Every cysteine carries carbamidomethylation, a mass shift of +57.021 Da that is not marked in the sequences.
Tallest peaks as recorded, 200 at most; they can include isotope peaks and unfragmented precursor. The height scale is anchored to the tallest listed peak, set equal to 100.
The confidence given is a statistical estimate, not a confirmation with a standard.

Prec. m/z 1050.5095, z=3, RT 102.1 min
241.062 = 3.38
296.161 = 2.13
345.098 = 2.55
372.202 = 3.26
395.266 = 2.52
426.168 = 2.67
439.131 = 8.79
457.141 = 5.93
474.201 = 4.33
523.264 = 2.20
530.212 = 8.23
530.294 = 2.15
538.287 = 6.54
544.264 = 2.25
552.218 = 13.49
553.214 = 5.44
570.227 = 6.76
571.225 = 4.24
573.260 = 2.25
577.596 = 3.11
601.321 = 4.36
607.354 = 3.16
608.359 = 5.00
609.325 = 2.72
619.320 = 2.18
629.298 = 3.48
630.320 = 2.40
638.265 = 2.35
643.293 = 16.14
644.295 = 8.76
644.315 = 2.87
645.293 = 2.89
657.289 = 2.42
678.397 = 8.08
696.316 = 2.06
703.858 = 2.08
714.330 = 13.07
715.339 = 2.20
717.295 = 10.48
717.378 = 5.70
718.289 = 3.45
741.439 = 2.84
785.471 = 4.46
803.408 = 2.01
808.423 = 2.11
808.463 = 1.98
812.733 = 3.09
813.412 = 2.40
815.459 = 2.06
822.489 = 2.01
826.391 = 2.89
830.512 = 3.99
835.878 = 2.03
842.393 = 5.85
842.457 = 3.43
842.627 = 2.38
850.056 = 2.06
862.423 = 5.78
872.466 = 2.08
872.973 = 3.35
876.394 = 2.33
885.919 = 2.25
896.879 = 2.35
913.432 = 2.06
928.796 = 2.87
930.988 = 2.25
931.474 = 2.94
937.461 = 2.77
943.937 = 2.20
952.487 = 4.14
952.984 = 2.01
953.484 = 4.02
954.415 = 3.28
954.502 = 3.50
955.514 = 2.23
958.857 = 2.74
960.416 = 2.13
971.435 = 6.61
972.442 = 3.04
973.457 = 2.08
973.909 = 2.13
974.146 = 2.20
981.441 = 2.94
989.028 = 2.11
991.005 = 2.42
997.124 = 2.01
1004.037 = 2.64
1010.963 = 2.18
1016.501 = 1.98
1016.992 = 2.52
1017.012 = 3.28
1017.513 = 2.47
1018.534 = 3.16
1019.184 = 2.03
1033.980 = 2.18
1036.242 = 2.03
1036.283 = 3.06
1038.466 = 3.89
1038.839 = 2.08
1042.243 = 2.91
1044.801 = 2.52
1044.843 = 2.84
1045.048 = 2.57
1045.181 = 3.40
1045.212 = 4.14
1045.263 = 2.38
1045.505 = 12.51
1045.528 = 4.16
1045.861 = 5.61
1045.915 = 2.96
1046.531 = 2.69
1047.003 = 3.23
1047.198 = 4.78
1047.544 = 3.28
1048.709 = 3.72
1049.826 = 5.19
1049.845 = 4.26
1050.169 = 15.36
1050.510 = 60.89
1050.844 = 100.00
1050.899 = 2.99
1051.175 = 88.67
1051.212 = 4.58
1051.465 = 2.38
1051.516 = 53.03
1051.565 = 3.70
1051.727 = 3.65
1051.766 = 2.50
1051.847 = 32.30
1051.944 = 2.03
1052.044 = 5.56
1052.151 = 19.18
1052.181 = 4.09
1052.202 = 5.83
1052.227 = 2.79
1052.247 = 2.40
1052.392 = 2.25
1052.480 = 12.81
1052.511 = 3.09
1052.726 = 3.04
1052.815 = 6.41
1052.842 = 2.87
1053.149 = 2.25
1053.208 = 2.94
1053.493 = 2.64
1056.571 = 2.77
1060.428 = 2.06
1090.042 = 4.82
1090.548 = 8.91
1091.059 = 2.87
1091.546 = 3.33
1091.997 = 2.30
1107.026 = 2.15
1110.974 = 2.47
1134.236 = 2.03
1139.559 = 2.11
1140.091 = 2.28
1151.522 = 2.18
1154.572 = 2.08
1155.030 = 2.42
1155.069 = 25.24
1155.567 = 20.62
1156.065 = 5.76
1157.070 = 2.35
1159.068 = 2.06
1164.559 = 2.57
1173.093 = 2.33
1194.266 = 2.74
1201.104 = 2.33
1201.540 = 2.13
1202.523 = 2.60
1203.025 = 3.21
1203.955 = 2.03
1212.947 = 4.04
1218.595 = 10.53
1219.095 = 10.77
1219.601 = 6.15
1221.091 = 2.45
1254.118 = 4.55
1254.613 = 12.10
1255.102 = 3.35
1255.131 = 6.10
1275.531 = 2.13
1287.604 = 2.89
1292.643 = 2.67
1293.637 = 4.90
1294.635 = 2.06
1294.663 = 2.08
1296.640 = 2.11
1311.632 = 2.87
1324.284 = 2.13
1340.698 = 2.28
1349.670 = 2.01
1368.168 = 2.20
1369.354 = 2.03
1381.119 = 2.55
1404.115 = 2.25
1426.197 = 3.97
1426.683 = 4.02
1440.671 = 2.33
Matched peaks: 538.29 y4, 609.33 y5 +A, 872.47 y15 2+, 952.49 y16 2+ +C, 1016.50 y17 2+ +Q, 1090.04 y18 2+ +F, 1154.57 y19 2+ +E, 1218.60 y20 2+ +Q, 1254.12 y21 2+ +A, 1368.17 y23 2+ +DL, 530.21 b5, 643.29 b6 +L, 714.33 b7 +A, 842.39 b8 +Q, 971.44 b9 +E, 296.16 y5-H2O 2+, 696.32 b7-H2O, 954.42 b9-NH3, 1044.84 parent-NH3 3+, 1050.51 parent 3+, 644.30 b6 M+1, 645.29 b6 M+2, 715.34 b7 M+1, 872.97 y15 2+ M+1, 952.98 y16 2+ M+1, 953.48 y16 2+ M+2, 972.44 b9 M+1, 1045.18 parent-NH3 3+ M+1, 1050.84 parent 3+ M+1, 1051.18 parent 3+ M+2, 1051.52 parent 3+ M+3, 1090.55 y18 2+ M+1, 1091.06 y18 2+ M+2, 1219.10 y20 2+ M+1, 1219.60 y20 2+ M+2, 1254.61 y21 2+ M+1
Candidate: ADLDDLAQEFQCNTQELLHTVVALYDK 0.90
Modifications: only the fixed ones
Molecular formula: C137H213N35O48S
Calculated monoisotopic mass: 3148.5023 Da
Error: +1.4 ppm
Bonds covered: 11 of 26
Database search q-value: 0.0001
Protein match: N-acetyltransferase domain-containing protein (EDS130_LOCUS5929, A0A813UET4)
Order not fixed by the main ion series: A1-D4, N13-V22, L24-K27

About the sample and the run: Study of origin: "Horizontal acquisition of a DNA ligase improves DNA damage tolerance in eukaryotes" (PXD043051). Species of origin: Adineta vaga. Sample details: material: whole animal soluble protein extract. Proteolysis was carried out with trypsin. The instrument in this experiment was timsTOF Pro.